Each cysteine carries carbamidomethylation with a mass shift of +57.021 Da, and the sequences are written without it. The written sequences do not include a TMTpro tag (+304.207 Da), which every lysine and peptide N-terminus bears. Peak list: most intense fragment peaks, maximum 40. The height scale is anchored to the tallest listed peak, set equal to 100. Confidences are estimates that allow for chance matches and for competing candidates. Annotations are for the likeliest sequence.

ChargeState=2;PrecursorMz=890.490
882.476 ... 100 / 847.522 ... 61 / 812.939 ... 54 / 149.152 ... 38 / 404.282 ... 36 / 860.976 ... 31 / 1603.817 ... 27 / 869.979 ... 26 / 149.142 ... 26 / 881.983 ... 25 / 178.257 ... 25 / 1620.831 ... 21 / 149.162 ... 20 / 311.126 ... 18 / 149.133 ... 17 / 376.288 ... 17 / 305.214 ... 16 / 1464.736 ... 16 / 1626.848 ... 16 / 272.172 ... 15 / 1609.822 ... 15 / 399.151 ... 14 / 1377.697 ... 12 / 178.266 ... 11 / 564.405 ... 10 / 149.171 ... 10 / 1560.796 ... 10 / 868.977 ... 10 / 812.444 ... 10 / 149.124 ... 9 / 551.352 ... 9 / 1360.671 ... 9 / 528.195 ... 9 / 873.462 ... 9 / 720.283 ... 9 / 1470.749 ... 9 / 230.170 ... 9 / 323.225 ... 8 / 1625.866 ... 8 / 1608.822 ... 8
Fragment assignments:
| m/z | ion |
|---|---|
| 272.172 | y2 |
| 404.282 | b1 |
| 551.352 | b2 |
| 376.288 | a1 |
| 881.983 | parent-NH3^2+ |
| 305.214 | intact tag |
Potential peptides:
* VFAENETGLSRPR (90%)
Modifications: only the fixed ones
Intensity explained: 15%
Bond coverage: 3 of 12
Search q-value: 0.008
From protein: Titin (Ttn, A2ASS6)
Position in protein: 32294-32306

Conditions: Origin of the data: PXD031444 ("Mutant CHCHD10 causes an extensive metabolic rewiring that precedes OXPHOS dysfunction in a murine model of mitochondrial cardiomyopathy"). Source organism: Mus musculus. Experimental condition: material: heart. Digested with trypsin. How were the spectra acquired? On Orbitrap Fusion Lumos, using HCD.